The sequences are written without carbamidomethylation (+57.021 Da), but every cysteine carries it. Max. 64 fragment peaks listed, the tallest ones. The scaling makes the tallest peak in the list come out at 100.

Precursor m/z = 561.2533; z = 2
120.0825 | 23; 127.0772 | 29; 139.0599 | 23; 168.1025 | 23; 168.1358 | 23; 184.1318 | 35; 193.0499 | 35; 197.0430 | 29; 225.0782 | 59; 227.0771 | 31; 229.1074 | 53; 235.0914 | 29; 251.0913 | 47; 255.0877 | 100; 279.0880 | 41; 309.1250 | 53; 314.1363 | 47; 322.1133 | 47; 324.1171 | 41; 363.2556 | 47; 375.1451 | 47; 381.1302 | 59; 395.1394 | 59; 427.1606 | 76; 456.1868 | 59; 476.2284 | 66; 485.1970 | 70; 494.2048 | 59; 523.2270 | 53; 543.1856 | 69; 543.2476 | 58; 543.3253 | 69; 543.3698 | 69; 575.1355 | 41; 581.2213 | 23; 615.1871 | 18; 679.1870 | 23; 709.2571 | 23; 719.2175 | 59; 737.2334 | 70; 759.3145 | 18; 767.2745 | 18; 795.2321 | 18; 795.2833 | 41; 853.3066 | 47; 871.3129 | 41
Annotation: none made
Possible identities: unknown

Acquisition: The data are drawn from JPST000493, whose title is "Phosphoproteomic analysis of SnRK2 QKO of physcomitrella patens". Digestion of the proteins employed trypsin. The mass spectrometer was TripleTOF 5600.